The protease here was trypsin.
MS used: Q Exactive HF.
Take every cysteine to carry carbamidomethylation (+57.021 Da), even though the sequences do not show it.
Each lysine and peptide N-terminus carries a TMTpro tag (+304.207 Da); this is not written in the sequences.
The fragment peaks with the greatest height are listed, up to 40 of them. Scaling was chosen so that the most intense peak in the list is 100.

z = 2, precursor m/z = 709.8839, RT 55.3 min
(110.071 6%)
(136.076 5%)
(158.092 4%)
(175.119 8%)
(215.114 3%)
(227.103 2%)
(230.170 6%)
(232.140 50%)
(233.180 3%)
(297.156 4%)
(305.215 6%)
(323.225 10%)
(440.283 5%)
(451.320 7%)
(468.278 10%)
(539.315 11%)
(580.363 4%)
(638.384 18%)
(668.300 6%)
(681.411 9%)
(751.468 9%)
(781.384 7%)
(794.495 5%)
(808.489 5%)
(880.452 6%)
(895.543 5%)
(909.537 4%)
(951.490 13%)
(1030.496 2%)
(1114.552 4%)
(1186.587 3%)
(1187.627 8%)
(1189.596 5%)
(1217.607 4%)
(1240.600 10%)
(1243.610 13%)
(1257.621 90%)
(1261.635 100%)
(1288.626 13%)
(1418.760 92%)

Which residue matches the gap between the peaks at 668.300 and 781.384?
With a residue mass of 113.084, leucine or isoleucine (L/I) matches the gap of 113.084.

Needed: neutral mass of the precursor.
1417.753 Da, the result of (m/z minus 1.00728) times 2.

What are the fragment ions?
Y immonium (136.076), y1-NH3 (158.092), y1 (175.119), y2-NH3 (215.114), y2 (232.140), whole tag (305.215), a1 (440.283), b1 (468.278), b2 (539.315), b3 (638.384), y6 (668.300), b4 (751.468), y7 (781.384), b5 (808.489), y8 (880.452), b6 (909.537), y9 (951.490), b8 (1187.627), p (1418.760)

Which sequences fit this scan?
YAVIGTYDGR
Est. probability: 0.99